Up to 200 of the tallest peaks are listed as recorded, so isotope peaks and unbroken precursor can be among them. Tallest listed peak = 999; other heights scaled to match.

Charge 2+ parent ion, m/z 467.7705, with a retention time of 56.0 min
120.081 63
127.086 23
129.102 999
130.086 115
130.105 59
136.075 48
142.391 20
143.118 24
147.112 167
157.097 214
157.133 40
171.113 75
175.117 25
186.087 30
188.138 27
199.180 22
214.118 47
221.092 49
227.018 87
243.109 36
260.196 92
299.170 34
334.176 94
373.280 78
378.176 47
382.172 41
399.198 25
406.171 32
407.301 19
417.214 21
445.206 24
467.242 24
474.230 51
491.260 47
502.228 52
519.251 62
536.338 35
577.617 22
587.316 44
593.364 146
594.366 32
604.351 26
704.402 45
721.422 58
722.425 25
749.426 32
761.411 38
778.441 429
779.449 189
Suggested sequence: (+43.01)-IGQGYLIK
P(correct): 0.85
Mass error: -2.1 ppm
Bonds covered: 7 of 7
Protein match: Large ribosomal subunit protein uL3 (RPL3, P39023)
Species: Homo sapiens
Observed mass: 933.526 Da
Order not fixed by the main ion series: none
Explained peaks: 129.10 -> a1; 130.09 -> y1-NH3; 130.11 -> a1 iso1; 136.08 -> immonium Y; 147.11 -> y1; 157.10 -> b1; 186.09 -> internal-GQ; 214.12 -> b2; 221.09 -> internal-GY; 243.11 -> internal-GQG; 260.20 -> y2; 334.18 -> internal-GYL; 373.28 -> y3; 382.17 -> b4-NH3; 399.20 -> b4; 406.17 -> internal-GQGY; 536.34 -> y4; 593.36 -> y5; 594.37 -> y5 iso1; 704.40 -> y6-NH3; 721.42 -> y6; 722.43 -> y6 iso1; 761.41 -> y7-NH3; 778.44 -> y7; 779.45 -> y7 iso1

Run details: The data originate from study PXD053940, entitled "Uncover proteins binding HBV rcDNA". The sample was taken from Homo sapiens. Host proteins taking part in repair of hepatitis B virus relaxed circular DNA into cccDNA were sought with an in vitro repair system. Streptavidin beads carrying biotinylated HBV rcDNA, or beads without rcDNA as control, were incubated with HepG2-NTCP-K7 cell extract, and the bound proteins were identified by mass spectrometry. Experimental condition: strain: HepG2-NTCP-K7; material: cell extract; time: 5 min; extract: streptavidin bead pull-down, urea elution. Peptides were generated by digestion with trypsin. Mass spectrometer: Orbitrap Exploris 480. Fragmentation method: HCD.